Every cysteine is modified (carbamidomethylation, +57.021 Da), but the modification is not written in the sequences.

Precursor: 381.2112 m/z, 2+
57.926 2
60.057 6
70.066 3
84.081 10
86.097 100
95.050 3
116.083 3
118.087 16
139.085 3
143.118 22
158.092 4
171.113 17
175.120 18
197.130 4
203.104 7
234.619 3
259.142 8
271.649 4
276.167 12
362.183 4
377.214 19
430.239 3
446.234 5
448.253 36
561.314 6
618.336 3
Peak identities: {"143.118": "a2", "158.092": "y1-NH3", "171.113": "b2", "175.120": "y1", "259.142": "y2-NH3", "276.167": "y2", "377.214": "y3"}
Match: VADVTTR
Chance of being right: 0.95
Elemental formula: C31H56N10O12
Calculated monoisotopic mass: 760.4079 Da
Bond coverage: 4 of 6
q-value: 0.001
Protein match: Penicillin-binding protein 2x (pbp2x, A0A221ZU01)
Neutral mass: 760.408 Da
Order not fixed by the main ion series: V1-A2, D3-V4

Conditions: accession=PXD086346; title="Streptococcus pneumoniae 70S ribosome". Sample: Streptococcus pneumoniae TIGR4. The study checks for ribosomal protein bL27 and its N-terminal processing in purified 70S ribosomes of Streptococcus pneumoniae. Ribosomes from wild-type TIGR4 are compared with those from a TIGR4 mutant lacking the Prp protease, one run each. Experimental condition: strain: TIGR4; material: purified 70S ribosome; genotype: wild type; extract: in-gel trypsin digest, three gel slices. The protease used was trypsin. Acquisition instrument: Q Exactive HF.